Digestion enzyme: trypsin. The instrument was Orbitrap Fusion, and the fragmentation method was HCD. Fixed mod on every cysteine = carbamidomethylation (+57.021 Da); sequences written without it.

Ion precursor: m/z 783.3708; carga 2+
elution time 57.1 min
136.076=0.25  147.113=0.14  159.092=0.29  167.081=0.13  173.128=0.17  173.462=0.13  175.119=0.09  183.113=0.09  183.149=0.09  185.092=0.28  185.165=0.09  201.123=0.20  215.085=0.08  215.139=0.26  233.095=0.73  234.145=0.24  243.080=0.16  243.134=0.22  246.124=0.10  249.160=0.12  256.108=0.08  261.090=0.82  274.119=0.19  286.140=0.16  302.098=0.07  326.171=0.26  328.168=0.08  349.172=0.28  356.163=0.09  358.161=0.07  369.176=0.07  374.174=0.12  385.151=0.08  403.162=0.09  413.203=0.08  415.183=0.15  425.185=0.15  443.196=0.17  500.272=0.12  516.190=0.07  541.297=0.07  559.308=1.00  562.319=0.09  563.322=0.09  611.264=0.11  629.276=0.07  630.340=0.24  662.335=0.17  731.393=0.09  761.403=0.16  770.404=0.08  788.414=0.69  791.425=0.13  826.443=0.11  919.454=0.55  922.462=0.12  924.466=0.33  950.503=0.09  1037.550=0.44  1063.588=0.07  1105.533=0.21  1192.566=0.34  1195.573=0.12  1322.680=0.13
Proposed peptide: EMISWMGTAPIDSK 99%
Modifications: none | Precursor mass error: +0.3 ppm | Explained intensity: 60% | Bonds covered: 11 of 13 | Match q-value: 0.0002 | Precursor neutral mass: 1564.727 Da | Stretches of unproven order: E1-M2, P10-I11
Identified fragments:
147.113 y1
159.092 imm W
173.128 internal-IS-CO
183.113 internal-IS-H2O
201.123 internal-IS
233.095 a2
234.145 y2
243.080 b2-H2O
246.124 internal-SW-CO
256.108 internal-SW-H2O
261.090 b2
274.119 internal-SW
326.171 internal-PID
349.172 y3
356.163 b3-H2O
374.174 b3
413.203 internal-PIDS
443.196 b4-H2O
541.297 y5-H2O
559.308 y5
629.276 b5-H2O
630.340 y6
731.393 y7
770.404 y8-H2O
788.414 y8
919.454 y9
1105.533 y10
1192.566 y11